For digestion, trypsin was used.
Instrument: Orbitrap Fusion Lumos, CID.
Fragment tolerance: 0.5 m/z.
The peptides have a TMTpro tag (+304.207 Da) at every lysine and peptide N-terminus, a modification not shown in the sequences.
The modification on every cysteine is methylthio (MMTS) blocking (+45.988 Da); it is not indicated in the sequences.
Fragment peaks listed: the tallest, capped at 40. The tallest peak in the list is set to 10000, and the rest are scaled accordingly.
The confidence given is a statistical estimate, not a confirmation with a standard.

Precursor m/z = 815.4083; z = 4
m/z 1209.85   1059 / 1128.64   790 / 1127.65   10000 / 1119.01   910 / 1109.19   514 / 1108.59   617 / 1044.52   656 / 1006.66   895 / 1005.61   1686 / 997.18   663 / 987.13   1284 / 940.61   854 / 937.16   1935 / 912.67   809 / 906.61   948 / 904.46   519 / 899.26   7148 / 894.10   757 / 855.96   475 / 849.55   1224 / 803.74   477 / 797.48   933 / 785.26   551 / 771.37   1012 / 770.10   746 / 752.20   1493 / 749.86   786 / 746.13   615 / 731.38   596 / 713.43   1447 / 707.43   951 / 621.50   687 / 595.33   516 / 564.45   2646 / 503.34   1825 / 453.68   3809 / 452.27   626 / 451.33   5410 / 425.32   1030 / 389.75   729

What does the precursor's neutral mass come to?
Multiplying (m/z − 1.00728) by 4 gives a neutral mass of 3257.604 Da.

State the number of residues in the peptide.
25 amino acid residues.

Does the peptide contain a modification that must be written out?
None.

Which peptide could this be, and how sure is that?
SIMAAAGVPVVEGYHGEDQSDQCLK [very high, 99%]

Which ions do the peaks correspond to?
1127.65 = y17 2+, 451.33 = y1, 564.45 = y2, 503.34 = b8 2+, 1005.61 = b8, 752.20 = y17 3+, 713.43 = y3, 987.13 = b17 2+, 849.55 = b6, 1209.85 = b21 2+, 425.32 = b6 2+, 707.43 = b4, 906.61 = b7 or y13-H2O 2+, 1119.01 = y17-NH3 2+ or y17-H2O 2+, 1006.66 = b8 isotope, 894.10 = b15 2+, 389.75 = b5 2+, 1044.52 = b18 2+, 452.27 = y1 isotope, 1108.59 = b19 2+, 785.26 = y18 3+